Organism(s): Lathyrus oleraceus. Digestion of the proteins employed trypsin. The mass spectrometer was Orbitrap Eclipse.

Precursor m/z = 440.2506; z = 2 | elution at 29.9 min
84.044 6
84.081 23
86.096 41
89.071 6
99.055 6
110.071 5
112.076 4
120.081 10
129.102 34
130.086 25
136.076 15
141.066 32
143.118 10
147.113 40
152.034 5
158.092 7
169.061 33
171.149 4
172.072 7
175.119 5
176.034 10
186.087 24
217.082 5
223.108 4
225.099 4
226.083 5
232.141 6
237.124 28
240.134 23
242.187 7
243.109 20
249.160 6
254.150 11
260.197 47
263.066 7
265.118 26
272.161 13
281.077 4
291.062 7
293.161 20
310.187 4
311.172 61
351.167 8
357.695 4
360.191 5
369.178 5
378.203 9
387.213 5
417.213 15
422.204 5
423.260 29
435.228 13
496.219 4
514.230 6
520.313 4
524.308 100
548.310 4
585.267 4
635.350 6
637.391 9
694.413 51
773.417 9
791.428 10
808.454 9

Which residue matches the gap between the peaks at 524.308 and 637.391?
The interval measures 113.083 and matches leucine or isoleucine (L/I), residue mass 113.084.

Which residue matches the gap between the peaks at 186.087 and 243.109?
With a residue mass of 57.021, glycine (G) matches the gap of 57.022.

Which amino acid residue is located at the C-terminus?
K (lysine).

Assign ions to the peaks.
147.113 y1 +K, 260.197 y2 +L, 423.260 y3 +Y, 524.308 y4 +T, 637.391 y5 +I, 694.413 y6 +G, 808.454 y7 +N, 186.087 b2 +AN, 243.109 b3 +G, 129.102 y1-H2O, 130.086 y1-NH3, 242.187 y2-H2O, 791.428 y7-NH3, 169.061 b2-NH3, 225.099 b3-H2O, 226.083 b3-NH3, 158.092 a2, 172.072 internal NG, 237.124 internal TY-CO, 254.150 internal GIT-H2O, 265.118 internal TY, 272.161 internal GIT, 360.191 internal ITY-H2O, 378.203 internal ITY, 84.081 immonium K-NH3, 86.096 immonium L/I, 136.076 immonium Y

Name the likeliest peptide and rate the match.
#1 ANGITYLK - 99%

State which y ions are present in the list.
y1, y2, y3, y4, y5, y6 and y7.

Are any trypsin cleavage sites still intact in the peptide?
No site was missed.

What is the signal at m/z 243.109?
The m/z 243.109 peak is b3, meaning the first 3 residues (ANG), charge 1+.

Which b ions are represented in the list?
b2 and b3.